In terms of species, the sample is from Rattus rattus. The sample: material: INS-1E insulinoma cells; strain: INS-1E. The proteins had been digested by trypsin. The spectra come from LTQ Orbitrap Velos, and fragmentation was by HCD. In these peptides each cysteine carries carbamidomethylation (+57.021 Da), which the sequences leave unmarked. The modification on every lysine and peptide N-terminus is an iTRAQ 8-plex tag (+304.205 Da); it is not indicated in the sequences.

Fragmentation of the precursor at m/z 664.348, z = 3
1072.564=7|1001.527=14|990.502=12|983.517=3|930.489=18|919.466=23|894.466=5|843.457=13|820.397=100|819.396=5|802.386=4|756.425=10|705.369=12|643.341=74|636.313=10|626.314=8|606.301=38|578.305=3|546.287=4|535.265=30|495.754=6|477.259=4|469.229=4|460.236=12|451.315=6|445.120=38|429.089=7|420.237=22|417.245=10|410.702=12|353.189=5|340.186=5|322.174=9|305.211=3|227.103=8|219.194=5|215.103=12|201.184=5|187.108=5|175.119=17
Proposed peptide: DGEVDVAASSIPELER 99%
Modified residues: only the fixed ones; Theoretical neutral mass: 1990.0162 Da; Share of listed intensity explained: 75%; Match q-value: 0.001; Order not fixed by the main ion series: L14-E15
Peak identities: b5 = 820.40; y5 = 643.34; b3 = 606.30; b6 = 919.47; b1 = 420.24; y8 = 930.49; y1 = 175.12; y9 = 1001.53; y7 = 843.46; internal VD = 215.10; b7 = 990.50; b4 = 705.37; y3 = 417.25; y6 = 756.43; y5(2+) = 322.17; internal PE = 227.10; y5-NH3 = 626.31; y10 = 1072.56; internal IPE = 340.19; internal VD-CO = 187.11; y4 = 546.29; b2 = 477.26; internal PELE = 469.23; b5-H2O = 802.39; whole tag = 305.21; y9-H2O = 983.52; a3 = 578.31